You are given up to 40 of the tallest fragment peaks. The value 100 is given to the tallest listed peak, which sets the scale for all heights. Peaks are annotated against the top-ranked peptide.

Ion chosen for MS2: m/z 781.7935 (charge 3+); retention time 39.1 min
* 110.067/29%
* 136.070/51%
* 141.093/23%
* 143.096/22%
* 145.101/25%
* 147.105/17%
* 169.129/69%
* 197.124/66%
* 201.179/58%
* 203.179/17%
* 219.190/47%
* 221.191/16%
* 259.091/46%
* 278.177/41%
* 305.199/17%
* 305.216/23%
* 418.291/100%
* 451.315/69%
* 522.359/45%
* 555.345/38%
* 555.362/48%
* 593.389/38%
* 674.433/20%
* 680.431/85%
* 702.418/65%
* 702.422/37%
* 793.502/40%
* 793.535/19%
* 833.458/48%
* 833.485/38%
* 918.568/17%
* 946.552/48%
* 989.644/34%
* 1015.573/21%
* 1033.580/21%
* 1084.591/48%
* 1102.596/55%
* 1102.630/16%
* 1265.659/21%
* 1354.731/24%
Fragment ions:
y1 +K[+304.2054] 451.315
y2 +A 522.359
y3 +A 593.389
y4 +S 680.431
y5 +I 793.502
y7 +PV 989.644
b1 +[+304.2054]-I 418.291
b2 +H 555.362
b2++ 278.177
b3 +F 702.422
b4 +M 833.458
b5 +L 946.552
b6 +S 1033.580
b9 +SYA 1354.731
b6-H2O 1015.573
b7-H2O 1102.596
b8-H2O 1265.659
a3 674.433
Call: [+304.2054]-IHFMLSSYAPVISAAK[+304.2054] (confident, 99%)
Modifications: an iTRAQ 8-plex tag on the N-terminus and an iTRAQ 8-plex tag on K16
Chemical formula: C95[13C]14H175N25[15N]2O27S
Monoisotopic mass: 2342.3282 Da
Error: +13.0 ppm
Bond coverage: 12 of 15
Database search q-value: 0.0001
Source protein: Tubulin alpha chain (Ahy_B10g106512, A0A444XB67)
Protein's organism: Arachis hypogaea
Precursor neutral mass: 2342.359 Da

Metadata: Derived from Arachis hypogaea. Sample conditions: run type: fraction series; material: shell; extract: high-pH reversed-phase peptide fraction; itraq channels: mixed treatment conditions. Proteolytic enzyme: trypsin. Instrument used: TripleTOF 5600.